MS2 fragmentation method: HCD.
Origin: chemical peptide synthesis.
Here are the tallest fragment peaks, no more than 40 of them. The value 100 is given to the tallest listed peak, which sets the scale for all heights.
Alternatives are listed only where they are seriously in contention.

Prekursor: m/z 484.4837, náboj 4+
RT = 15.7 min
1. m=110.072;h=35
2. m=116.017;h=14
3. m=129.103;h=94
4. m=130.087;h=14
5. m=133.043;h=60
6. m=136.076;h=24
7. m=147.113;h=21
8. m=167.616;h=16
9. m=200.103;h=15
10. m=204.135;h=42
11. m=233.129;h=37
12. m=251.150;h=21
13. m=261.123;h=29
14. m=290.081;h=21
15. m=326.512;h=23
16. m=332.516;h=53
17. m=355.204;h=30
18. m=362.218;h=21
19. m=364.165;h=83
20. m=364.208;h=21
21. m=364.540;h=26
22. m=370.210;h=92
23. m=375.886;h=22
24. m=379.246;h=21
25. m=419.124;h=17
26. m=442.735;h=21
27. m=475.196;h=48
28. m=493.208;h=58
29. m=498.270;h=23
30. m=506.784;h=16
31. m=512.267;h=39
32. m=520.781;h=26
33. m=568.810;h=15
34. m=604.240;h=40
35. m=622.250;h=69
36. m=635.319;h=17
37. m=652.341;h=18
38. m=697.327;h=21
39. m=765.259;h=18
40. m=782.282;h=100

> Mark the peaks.
  110.072 H immonium
  129.103 y1-H2O
  130.087 y1-NH3
  133.043 C(cam) immonium
  136.076 Y immonium
  147.113 y1
  204.135 y2
  233.129 int. PY-CO
  251.150 int. IH
  261.123 int. PY
  290.081 int. C[Carbamidomethyl]E
  362.218 b3-NH3
  364.165 y3
  379.246 b3
  419.124 int. C[Carbamidomethyl]EE
  475.196 y4-H2O
  493.208 y4
  512.267 b9-NH3²⁺
  520.781 b9²⁺
  568.810 b10-NH3²⁺
  604.240 y5-H2O
  622.250 y5
  635.319 b6-NH3
  652.341 b6
  765.259 y6-NH3
  782.282 y6

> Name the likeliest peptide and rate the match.
KIHSGEKPYIC[Carbamidomethyl]EEC[Carbamidomethyl]GK (prob. 99%)

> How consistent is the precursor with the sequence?
The computed m/z is 484.4829; the error is therefore +1.6 ppm.

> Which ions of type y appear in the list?
y1, y2, y3, y4, y5 and y6.

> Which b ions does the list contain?
b3, b6 and b9.